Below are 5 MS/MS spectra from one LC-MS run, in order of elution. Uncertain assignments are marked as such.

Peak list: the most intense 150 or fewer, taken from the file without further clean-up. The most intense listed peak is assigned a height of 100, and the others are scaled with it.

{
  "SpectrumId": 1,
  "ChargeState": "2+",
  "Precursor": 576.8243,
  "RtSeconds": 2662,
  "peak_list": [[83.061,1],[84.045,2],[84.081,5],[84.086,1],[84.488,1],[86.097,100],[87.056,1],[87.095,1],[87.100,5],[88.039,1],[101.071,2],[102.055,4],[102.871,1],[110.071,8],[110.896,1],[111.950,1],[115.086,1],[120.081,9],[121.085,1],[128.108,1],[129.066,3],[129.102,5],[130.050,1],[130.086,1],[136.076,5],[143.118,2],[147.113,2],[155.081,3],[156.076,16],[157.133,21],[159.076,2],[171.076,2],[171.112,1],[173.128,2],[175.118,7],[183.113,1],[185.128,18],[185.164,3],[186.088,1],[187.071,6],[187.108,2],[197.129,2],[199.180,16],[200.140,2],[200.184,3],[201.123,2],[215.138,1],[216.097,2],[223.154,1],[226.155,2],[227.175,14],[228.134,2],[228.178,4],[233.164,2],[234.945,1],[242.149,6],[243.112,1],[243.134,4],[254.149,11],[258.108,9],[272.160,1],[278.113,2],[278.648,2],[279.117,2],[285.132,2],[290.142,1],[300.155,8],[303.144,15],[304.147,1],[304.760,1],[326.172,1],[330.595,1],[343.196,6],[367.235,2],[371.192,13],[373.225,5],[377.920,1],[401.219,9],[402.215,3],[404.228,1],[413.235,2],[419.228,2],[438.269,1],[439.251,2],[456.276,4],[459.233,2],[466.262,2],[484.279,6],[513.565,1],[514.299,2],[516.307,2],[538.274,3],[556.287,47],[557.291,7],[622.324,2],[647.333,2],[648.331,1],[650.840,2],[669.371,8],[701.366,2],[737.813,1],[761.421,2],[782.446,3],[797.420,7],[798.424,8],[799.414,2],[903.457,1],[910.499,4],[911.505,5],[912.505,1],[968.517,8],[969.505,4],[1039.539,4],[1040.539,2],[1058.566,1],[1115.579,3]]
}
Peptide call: IAGELLPGVFH
Reliability: high
Other candidates: nothing close
Calculated monoisotopic mass: 1151.6339 Da; Mass error: +0.1 ppm; Protein match: Pyruvate:ferredoxin oxidoreductase (nifJ, E6MEU9); Specificity: one end was not made by the enzyme
Annotated peaks: 86.097 is immonium L/I, 556.287 is y5, 157.133 is a2, 185.128 is b2, 156.076 is y1, 199.180 is int. LL-28, 303.144 is y2, 227.175 is int. LL, 371.192 is b4, 254.149 is int. PGV, 120.081 is immonium F, 401.219 is int. PGVF, 258.108 is int. AGE, 300.155 is int. GEL, 669.371 is y6, 110.071 is immonium H, 968.517 is y9, 557.291 is y5 iso1, 343.196 is a4, 242.149 is b3, 187.071 is int. GE, 484.279 is b5, 87.100 is immonium L/I iso1, 911.505 is y8, 102.055 is immonium E, 228.178 is int. LL iso1, 243.134 is int. EL, 129.066 is int. AG, 200.184 is int. LL-28 iso1, 402.215 is y3, 155.081 is int. PG, 782.446 is y7, 459.233 is y4, 84.045 is immonium E-18, 159.076 is int. GE-28, 285.132 is y2-18, 101.071 is int. AG-28, 367.235 is int. LPGV, 466.262 is b5-18, 278.648 is y5^2, 912.505 is y8 iso1, 121.085 is immonium F iso1, 304.147 is y2 iso1, 215.138 is int. EL-28

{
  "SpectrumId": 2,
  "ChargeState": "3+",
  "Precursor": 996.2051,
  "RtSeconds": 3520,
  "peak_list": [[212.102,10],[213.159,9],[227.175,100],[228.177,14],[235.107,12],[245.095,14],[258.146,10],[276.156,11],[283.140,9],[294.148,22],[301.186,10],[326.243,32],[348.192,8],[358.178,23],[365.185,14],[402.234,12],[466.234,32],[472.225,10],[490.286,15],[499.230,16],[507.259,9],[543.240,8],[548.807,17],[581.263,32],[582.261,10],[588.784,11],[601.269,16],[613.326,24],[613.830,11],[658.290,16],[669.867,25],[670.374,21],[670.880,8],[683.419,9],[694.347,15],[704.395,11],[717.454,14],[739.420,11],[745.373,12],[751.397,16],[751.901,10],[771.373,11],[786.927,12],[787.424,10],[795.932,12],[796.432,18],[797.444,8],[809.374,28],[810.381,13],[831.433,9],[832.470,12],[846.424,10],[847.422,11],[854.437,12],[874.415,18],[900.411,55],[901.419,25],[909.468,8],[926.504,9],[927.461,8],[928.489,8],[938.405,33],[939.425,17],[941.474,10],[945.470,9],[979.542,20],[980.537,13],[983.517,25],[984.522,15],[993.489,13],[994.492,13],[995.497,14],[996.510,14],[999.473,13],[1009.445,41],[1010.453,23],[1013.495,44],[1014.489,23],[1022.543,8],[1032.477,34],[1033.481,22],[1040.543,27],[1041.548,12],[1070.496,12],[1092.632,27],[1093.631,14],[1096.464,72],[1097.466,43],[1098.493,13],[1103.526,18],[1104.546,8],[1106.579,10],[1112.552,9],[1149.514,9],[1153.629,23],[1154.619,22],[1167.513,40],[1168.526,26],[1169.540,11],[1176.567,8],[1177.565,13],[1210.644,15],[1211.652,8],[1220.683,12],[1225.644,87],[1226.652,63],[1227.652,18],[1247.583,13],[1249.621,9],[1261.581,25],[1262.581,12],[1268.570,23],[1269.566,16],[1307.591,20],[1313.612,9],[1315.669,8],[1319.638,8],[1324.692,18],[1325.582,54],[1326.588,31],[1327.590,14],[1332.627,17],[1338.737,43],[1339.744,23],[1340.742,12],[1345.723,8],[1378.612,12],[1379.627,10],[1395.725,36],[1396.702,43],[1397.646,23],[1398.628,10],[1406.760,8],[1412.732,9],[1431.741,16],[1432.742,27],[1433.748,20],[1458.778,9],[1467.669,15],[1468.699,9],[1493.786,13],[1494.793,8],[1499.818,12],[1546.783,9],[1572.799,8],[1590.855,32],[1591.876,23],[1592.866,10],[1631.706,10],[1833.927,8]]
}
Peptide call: LIVFEHDSVLGNAPSWQLFDKVTIEK selected as M+1
Reliability: fairly high
Other candidates: nothing close
Calculated monoisotopic mass: 2984.5648 Da; Protein match: CRISPR-associated protein, Csd2 family (HMP0721_1579, E6MI46)
Annotated peaks: 227.175 is b2, 1395.725 is b13, 326.243 is b3, 1590.855 is y13, 1040.543 is b9, 1092.632 is y9, 1153.629 is b10, 979.542 is y8, 1324.692 is b12, 796.432 is y13^2 iso1, 499.230 is int. PSWQ, 1210.644 is b11, 490.286 is y4, 1093.631 is y9 iso1, 717.454 is y6, 228.177 is b2 iso1, 1493.786 is y12, 980.537 is y8 iso1, 786.927 is y13-18^2, 854.437 is b7, 1220.683 is y10, 795.932 is y13^2, 832.470 is y7, 1041.548 is b9 iso1, 276.156 is y2, 739.420 is b6, 941.474 is b8, 787.424 is y13-18^2 iso1, 258.146 is y2-18, 831.433 is y14^2, 283.140 is int. NAP, 1022.543 is b9-18, 1494.793 is y12 iso1, 1406.760 is y11, 1211.652 is b11 iso1

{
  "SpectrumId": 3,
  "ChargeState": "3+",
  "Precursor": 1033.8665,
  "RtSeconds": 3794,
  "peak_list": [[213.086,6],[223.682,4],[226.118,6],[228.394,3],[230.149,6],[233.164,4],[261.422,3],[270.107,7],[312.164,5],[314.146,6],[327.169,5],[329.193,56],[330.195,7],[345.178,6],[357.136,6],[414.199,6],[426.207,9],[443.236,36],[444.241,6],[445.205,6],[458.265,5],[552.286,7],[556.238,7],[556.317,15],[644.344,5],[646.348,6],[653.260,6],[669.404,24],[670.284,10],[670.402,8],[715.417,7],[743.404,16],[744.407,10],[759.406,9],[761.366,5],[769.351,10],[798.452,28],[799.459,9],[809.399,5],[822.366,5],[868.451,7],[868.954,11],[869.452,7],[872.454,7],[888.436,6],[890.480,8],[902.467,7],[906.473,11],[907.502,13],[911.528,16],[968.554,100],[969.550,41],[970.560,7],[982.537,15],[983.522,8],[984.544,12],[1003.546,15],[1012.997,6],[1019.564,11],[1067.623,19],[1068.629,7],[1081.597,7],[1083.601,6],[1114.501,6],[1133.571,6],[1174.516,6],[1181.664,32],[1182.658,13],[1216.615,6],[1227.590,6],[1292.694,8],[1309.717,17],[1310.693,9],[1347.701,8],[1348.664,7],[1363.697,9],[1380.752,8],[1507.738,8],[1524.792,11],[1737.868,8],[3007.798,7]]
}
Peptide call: TKDLWVFIETNP(ox)DGSAQNVGLELLNPGR
Reliability: very low
Other candidates: TKDLW(ox)VFIETNPDGSAQNVGLELLNPGR - very low
Too few site-determining ions to place the modification firmly.
Annotated peaks, assuming the first: 968.554 is y9, 329.193 is y3, 969.550 is y9 iso1, 443.236 is y4, 1181.664 is y11, 798.452 is y7, 669.404 is y6, 1067.623 is y10, 1309.717 is y12, 743.404 is b6, 911.528 is y8, 556.317 is y5, 1003.546 is b8, 1182.658 is y11 iso1, 868.954 is y17-17^2 iso1, 1524.792 is y15, 744.407 is b6 iso1, 426.207 is y4-17, 799.459 is y7 iso1, 1347.701 is b11, 890.480 is b7, 1292.694 is y12-17, 670.402 is y6 iso1, 1380.752 is y13, 869.452 is y17-17^2 iso2, 868.451 is y17-17^2, 715.417 is a6, 970.560 is y9 iso2, 1068.629 is y10 iso1, 330.195 is y3 iso1, 872.454 is b7-18, 1216.615 is b10-17, 444.241 is y4 iso1, 230.149 is b2, 314.146 is int. AQN, 345.178 is b3, 646.348 is y12-18^2, 644.344 is b5, 458.265 is b4, 327.169 is b3-18, 312.164 is y3-17

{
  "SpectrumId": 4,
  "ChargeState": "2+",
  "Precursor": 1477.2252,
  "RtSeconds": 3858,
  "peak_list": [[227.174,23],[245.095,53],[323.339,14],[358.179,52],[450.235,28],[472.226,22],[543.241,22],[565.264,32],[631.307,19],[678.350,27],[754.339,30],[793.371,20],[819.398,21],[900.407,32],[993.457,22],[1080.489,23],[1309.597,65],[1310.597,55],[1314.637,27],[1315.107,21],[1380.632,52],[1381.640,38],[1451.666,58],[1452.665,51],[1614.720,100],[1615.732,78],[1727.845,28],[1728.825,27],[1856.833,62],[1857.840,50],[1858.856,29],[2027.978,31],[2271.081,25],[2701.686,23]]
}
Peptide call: ILVPM(ox)IN(deam)EGIEIYAAGTASAEDIDTAMK
Reliability: medium
Other candidates: ILVPM(ox)INEGIEIYAAGTASAEDIDTAMK selected as M+1 - very low
Either deamidation, or the instrument picked a heavier isotope.
Protein match: 3-hydroxybutyryl-CoA dehydrogenase (HMP0721_1665, E6MHW0)
Annotated peaks, assuming the first: 1614.720 is y16, 1615.732 is y16 iso1, 1309.597 is y13, 1856.833 is y18, 1451.666 is y15, 1310.597 is y13 iso1, 245.095 is int. PM(ox), 358.179 is int. PM(ox)I, 1380.632 is y14, 1452.665 is y15 iso1, 1857.840 is y18 iso1, 1381.640 is y14 iso1, 565.264 is y5, 1858.856 is y18 iso2, 450.235 is y4, 1727.845 is y17, 678.350 is y6, 1080.489 is y10, 227.174 is b2, 993.457 is y9, 793.371 is y7

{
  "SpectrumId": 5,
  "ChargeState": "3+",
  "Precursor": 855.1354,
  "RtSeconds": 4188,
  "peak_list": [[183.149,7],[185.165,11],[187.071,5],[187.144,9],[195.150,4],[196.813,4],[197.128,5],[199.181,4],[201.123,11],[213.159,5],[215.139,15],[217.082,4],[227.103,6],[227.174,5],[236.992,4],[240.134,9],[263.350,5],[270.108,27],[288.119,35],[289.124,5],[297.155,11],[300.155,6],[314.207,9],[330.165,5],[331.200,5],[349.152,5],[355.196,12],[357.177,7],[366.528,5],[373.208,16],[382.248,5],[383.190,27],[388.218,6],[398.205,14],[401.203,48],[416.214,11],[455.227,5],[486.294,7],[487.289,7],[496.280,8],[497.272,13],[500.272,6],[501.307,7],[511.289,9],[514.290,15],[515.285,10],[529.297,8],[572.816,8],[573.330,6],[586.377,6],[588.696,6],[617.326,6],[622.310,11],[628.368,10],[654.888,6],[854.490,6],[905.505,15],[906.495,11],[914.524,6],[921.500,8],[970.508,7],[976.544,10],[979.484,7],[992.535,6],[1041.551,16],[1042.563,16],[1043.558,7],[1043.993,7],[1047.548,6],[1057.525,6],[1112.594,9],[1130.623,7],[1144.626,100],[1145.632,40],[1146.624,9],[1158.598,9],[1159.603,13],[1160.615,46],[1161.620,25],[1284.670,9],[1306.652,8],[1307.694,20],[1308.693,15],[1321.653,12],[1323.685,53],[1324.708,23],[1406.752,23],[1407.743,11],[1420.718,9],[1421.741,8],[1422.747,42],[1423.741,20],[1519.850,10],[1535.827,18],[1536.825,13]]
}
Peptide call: unassigned

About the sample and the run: The study's record names Anaerostipes caccae and Pseudoramibacter alactolyticus. Sample conditions: material: cells; time: mid-exponential phase. Enzyme used for proteolysis: trypsin. Mass spectrometer Q Exactive, fragmentation HCD.